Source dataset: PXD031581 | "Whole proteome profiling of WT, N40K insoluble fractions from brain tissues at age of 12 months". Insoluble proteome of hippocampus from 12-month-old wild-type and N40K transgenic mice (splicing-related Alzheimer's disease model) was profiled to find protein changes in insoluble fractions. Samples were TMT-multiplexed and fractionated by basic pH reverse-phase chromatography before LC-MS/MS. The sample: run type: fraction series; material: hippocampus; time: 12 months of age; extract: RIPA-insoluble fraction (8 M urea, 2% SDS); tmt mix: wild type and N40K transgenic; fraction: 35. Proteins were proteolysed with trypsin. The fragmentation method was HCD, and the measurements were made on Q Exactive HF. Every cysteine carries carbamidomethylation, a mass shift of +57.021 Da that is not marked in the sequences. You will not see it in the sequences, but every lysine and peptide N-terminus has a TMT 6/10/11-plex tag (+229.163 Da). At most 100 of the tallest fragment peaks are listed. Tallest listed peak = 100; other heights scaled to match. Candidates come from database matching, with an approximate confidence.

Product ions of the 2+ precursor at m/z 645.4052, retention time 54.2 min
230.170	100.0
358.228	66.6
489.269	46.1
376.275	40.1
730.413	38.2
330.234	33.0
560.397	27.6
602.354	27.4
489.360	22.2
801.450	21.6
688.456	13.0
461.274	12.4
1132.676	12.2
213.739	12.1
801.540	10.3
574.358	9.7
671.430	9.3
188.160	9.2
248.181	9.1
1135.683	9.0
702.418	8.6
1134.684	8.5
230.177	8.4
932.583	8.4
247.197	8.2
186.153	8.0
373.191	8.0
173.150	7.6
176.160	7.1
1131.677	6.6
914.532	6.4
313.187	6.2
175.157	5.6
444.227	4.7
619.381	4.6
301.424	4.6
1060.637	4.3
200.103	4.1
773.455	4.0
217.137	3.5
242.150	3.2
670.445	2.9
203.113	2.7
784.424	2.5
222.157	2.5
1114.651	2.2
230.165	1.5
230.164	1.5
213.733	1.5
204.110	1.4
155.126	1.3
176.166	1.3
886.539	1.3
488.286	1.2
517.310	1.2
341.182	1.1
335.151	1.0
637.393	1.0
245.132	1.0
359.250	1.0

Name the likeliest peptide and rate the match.
QMLQALK
Confidence: 99%

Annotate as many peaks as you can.
376.275 -> y1, 489.360 -> y2, 560.397 -> y3, 688.456 -> y4, 801.540 -> y5, 932.583 -> y6, 358.228 -> b1, 489.269 -> b2, 602.354 -> b3, 730.413 -> b4, 801.450 -> b5, 914.532 -> b6, 359.250 -> y1-NH3, 670.445 -> y4-H2O, 671.430 -> y4-NH3, 784.424 -> b5-NH3, 330.234 -> a1, 461.274 -> a2, 574.358 -> a3, 702.418 -> a4, 773.455 -> a5, 886.539 -> a6, 200.103 -> int(QA), 217.137 -> int(ML-CO), 242.150 -> int(LQ), 245.132 -> int(ML), 313.187 -> int(LQA), 373.191 -> int(MLQ), 444.227 -> int(MLQA), 230.170 -> cleaved tag